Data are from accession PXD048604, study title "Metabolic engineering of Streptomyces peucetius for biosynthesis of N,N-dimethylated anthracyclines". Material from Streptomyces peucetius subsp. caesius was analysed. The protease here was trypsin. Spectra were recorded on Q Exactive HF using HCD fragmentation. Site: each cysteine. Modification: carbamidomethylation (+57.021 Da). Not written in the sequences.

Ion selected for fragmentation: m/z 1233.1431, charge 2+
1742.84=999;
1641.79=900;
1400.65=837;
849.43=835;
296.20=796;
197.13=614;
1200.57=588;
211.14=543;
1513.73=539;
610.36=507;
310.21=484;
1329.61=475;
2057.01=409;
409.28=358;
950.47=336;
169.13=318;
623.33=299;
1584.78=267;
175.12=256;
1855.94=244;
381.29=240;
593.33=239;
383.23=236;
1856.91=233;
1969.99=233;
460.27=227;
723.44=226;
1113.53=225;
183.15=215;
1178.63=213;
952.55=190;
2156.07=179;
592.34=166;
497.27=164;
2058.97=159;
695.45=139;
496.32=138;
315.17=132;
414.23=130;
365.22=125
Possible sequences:
- IPVVSNLTGALAESYTPEYWVR, probability 0.99
Molecular formula: C114H173N27O34 | Mass error: +3.2 ppm | Bond coverage: 18 of 21 | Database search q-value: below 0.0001 | Measured neutral mass: 2464.272 Da | Order not fixed by the main ion series: I1-P2, P17-E18, W20-V21
Fragment matches: 169.13 (internal PV-CO) | 175.12 (y1) | 183.15 (a2) | 197.13 (internal PV) | 211.14 (b2) | 296.20 (internal PVV) | 310.21 (b3) | 315.17 (internal SNL) | 381.29 (a4) | 383.23 (internal PVVS) | 409.28 (b4) | 414.23 (internal VSNL) | 460.27 (y3) | 496.32 (b5) | 592.34 (b6-H2O) | 593.33 (b6-NH3) | 610.36 (b6) | 623.33 (y4) | 695.45 (a7) | 723.44 (b7) | 849.43 (y6) | 950.47 (y7) | 952.55 (b10) | 1113.53 (y8) | 1200.57 (y9) | 1329.61 (y10) | 1400.65 (y11) | 1513.73 (y12) | 1584.78 (y13) | 1641.79 (y14) | 1742.84 (y15) | 2057.01 (y18) | 2156.07 (y19)